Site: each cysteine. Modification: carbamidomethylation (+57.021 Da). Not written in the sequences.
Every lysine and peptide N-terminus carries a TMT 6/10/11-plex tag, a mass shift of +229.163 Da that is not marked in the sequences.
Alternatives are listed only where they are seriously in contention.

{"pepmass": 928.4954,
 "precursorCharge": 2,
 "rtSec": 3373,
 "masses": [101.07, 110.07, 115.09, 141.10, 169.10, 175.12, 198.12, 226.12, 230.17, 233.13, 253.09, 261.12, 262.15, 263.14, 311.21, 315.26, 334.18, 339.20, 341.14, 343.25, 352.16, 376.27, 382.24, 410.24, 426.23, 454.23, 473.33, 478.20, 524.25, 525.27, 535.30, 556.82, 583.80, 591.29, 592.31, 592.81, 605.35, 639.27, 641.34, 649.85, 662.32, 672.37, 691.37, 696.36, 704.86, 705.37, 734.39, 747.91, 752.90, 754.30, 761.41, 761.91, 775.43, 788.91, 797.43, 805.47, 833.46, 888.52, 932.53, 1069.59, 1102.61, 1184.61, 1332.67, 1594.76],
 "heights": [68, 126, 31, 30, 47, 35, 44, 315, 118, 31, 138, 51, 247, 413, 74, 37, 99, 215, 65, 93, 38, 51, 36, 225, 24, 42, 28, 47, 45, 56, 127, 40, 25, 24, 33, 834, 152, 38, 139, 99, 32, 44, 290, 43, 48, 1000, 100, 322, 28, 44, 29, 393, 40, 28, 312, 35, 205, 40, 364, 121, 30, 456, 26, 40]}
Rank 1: LFDEVVHDPQIAPF, 99%
PTMs: only the fixed ones
Elemental formula: C85[13C]4H131N18[15N]O24
Mass error: +2.3 ppm
Explained intensity: 78%
Cleavages seen: 11 of 13
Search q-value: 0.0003
Residues whose order the peaks leave open: F2-D3, P13-F14
Assigned peaks: 263.14 [y2] | 334.18 [y3] | 672.37 [y6] | 343.25 [b1] | 605.35 [b3] | 734.39 [b4] | 833.46 [b5] | 932.53 [b6] | 1069.59 [b7] | 535.30 [b7^2+] | 1184.61 [b8] | 592.81 [b8^2+] | 641.34 [b9^2+] | 705.37 [b10^2+] | 761.91 [b11^2+] | 797.43 [b12^2+] | 583.80 [b8-H2O^2+] | 696.36 [b10-H2O^2+] | 752.90 [b11-H2O^2+] | 788.91 [b12-NH3^2+] | 315.26 [a1] | 805.47 [a5] | 141.10 [internal-AP-CO] | 169.10 [internal-AP] | 198.12 [internal-PQ-CO] | 226.12 [internal-PQ] | 253.09 [internal-HD] | 339.20 [internal-PQI] | 341.14 [internal-DPQ] | 352.16 [internal-VHD] | 410.24 [internal-PQIA] | 454.23 [internal-DPQI] | 478.20 [internal-HDPQ] | 101.07 [immonium Q] | 110.07 [immonium H] | 230.17 [whole tag]

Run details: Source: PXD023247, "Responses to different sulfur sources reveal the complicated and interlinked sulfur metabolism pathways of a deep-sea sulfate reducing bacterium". Sample source (organism): Oceanidesulfovibrio marinus. Recorded for this sample: run type: fraction series; strain: CS1; material: cells. Protease used: trypsin. The measurements used Q Exactive Plus as the mass spectrometer and HCD for fragmentation.